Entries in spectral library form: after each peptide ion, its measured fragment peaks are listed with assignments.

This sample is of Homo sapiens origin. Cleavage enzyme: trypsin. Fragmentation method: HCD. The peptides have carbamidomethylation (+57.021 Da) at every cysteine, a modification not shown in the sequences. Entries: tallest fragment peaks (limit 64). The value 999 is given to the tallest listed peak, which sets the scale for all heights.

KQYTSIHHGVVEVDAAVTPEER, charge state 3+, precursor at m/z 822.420
<pre>
175.119 ... 133 (y_1)
185.128 ... 67
187.087 ... 30
195.088 ... 28
226.119 ... 32
230.150 ... 33
231.117 ... 30
239.151 ... 32 (b_2-H2O)
240.133 ... 36 (b_2-NH3)
248.162 ... 104
257.161 ... 30 (b_2)
260.139 ... 188
269.160 ... 29
284.196 ... 35
287.171 ... 71
288.134 ... 999
294.155 ... 26 (internal HGV)
302.116 ... 60
304.161 ... 136 (y_2)
305.182 ... 805
371.174 ... 30
386.241 ... 113
387.205 ... 30
389.187 ... 31
404.250 ... 783
419.174 ... 647
490.245 ... 30
517.277 ... 77
518.243 ... 83
530.256 ... 139 (y_4)
531.250 ... 34
535.291 ... 534
538.289 ... 26
565.272 ... 33
574.285 ... 27
575.266 ... 69
593.271 ... 67
631.305 ... 129 (y_5)
648.321 ... 28
658.305 ... 90
676.317 ... 63
690.857 ... 30
721.371 ... 125
730.368 ... 124 (y_6)
745.380 ... 30
759.386 ... 36
778.390 ... 111
791.387 ... 77
801.410 ... 85 (y_7)
804.407 ... 273 (y_15++)
842.435 ... 27
858.446 ... 95 (b_7)
872.445 ... 209 (y_8)
882.443 ... 64
987.474 ... 139 (y_9)
997.480 ... 52
1086.541 ... 35 (y_10)
1105.547 ... 29
1124.025 ... 30
1167.561 ... 55
1215.582 ... 68 (y_11)
1314.644 ... 82 (y_12)
1470.728 ... 30
1471.745 ... 97
</pre>
Reliability: 99%

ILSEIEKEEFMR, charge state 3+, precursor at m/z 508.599
<pre>
120.081 ... 18 (Imm-F)
124.774 ... 10
126.056 ... 13
129.102 ... 99
142.570 ... 10
158.093 ... 13 (y_1-NH3)
167.719 ... 12
171.184 ... 11
173.129 ... 15 (internal LS-CO)
175.119 ... 93 (y_1)
189.007 ... 11
189.087 ... 71 (internal SE-CO)
199.181 ... 999 (a_2)
199.200 ... 33
201.123 ... 24 (internal LS)
215.139 ... 31 (internal EI-CO)
217.083 ... 214 (internal SE)
227.176 ... 292 (b_2)
228.898 ... 12
236.084 ... 15
239.162 ... 225
240.135 ... 65
243.135 ... 33 (internal EI)
253.141 ... 13
257.561 ... 14
258.068 ... 18
272.971 ... 67
300.644 ... 15
306.161 ... 22 (y_2)
312.156 ... 73 (internal LSE-H2O)
314.208 ... 18 (b_3)
330.167 ... 110 (internal LSE)
445.797 ... 17
448.943 ... 30
453.229 ... 147 (y_3)
481.818 ... 95
542.266 ... 63
582.272 ... 107 (y_4)
649.310 ... 215 (y_10++)
649.811 ... 271 (y_10++ isotope)
693.308 ... 21 (y_5-H2O)
705.851 ... 75 (y_11++)
706.353 ... 93 (y_11++ isotope)
711.313 ... 202 (y_5)
839.412 ... 166 (y_6)
968.452 ... 161 (y_7)
1081.536 ... 33 (y_8)
1082.549 ... 63
</pre>
Reliability: 99%

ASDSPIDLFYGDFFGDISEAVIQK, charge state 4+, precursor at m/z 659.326
<pre>
120.082 ... 999 (Imm-F)
120.090 ... 36
130.066 ... 32
130.087 ... 28 (y_1-NH3)
131.083 ... 33 (a_2)
136.077 ... 406 (Imm-Y)
147.115 ... 84 (y_1)
159.078 ... 72 (b_2)
189.089 ... 83 (internal SE-CO)
201.126 ... 79 (internal IS)
217.084 ... 74 (internal SE)
242.152 ... 113 (internal IQ)
256.095 ... 36 (b_3-H2O)
257.163 ... 96 (y_2-H2O)
258.147 ... 173 (y_2-NH3)
267.151 ... 34 (internal FF-CO)
273.034 ... 34
275.174 ... 157 (y_2)
283.145 ... 35
288.122 ... 121 (internal SEA)
295.145 ... 37 (internal FF)
315.043 ... 223
320.127 ... 191 (internal GDF)
326.175 ... 215 (internal PID)
336.122 ... 162 (internal YGD)
361.137 ... 113 (b_4)
387.191 ... 103 (internal SEAV)
388.259 ... 244 (y_3)
413.204 ... 35 (internal DSPI)
439.260 ... 39 (internal PIDL)
455.196 ... 75
458.194 ... 37 (b_5)
467.199 ... 88 (internal GDFF)
471.994 ... 109
483.189 ... 90 (internal FYGD)
484.198 ... 41
487.329 ... 133 (y_4)
496.994 ... 139
539.008 ... 92
558.367 ... 282 (y_5)
571.273 ... 37 (b_6)
585.239 ... 30
630.984 ... 36
631.985 ... 39
668.295 ... 74 (b_7-H2O)
672.329 ... 29
686.304 ... 203 (b_7)
687.407 ... 139 (y_6)
688.307 ... 60
774.441 ... 664 (y_7)
781.376 ... 100 (b_8-H2O)
799.388 ... 194 (b_8)
802.314 ... 77
887.531 ... 70 (y_8)
921.440 ... 56
928.453 ... 36 (b_9-H2O)
946.454 ... 151 (b_9)
949.381 ... 41
1002.560 ... 38 (y_9)
1059.576 ... 184 (y_10)
1206.641 ... 69 (y_11)
1207.664 ... 30
1281.569 ... 32 (b_12)
1343.431 ... 28
</pre>
Reliability: 99%